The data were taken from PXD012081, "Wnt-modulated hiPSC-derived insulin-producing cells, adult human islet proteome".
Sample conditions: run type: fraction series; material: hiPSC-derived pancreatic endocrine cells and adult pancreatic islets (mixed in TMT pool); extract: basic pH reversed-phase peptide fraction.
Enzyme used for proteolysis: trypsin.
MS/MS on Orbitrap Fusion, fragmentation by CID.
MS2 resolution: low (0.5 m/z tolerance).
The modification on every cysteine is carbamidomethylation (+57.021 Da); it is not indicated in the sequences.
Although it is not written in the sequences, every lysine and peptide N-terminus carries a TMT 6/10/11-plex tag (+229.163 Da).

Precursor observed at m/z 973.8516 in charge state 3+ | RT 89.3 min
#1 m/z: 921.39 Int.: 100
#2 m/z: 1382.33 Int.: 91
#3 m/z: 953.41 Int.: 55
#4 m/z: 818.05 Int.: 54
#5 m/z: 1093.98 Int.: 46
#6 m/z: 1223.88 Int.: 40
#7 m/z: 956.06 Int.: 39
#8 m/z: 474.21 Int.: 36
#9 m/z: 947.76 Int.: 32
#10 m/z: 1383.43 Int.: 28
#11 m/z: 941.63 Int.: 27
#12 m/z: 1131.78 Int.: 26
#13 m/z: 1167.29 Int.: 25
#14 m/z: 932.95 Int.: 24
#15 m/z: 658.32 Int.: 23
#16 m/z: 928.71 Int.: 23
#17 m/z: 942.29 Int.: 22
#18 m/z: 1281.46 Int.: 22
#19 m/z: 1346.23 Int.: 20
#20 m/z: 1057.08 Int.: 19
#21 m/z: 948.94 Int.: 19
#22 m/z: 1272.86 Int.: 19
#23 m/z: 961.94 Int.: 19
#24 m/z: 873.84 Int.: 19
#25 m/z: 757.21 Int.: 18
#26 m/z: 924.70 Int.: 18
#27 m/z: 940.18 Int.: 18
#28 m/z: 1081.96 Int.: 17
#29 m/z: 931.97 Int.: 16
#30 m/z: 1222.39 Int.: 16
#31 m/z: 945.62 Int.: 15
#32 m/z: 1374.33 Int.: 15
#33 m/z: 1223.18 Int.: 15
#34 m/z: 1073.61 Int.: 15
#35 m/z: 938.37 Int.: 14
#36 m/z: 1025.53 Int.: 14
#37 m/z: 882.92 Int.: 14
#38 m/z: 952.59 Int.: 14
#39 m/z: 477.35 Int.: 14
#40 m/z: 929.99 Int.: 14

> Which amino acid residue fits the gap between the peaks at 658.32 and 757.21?
With a residue mass of 99.07, valine (V) matches the gap of 98.89.

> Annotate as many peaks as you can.
- b2, 474.21
- y2, 477.35
- b4, 658.32
- b5, 757.21
- y10^2+, 818.05
- y11^2+, 882.92
- y12^2+, 931.97
- y14^2+, 1025.53
- y15^2+, 1081.96
- b16^2+, 1093.98
- y16^2+, 1131.78
- y17^2+, 1167.29
- b18^2+, 1222.39
- y18^2+, 1223.88
- y19^2+, 1281.46

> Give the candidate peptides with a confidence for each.
EDIAVNGEVEGKEEVEQETK
Confidence: 0.99

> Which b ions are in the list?
b2, b4, b5, b16 and b18.

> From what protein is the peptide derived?
Neurofilament medium polypeptide (NEFM, P07197), residues 798 to 817.

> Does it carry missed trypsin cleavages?
1: after K12.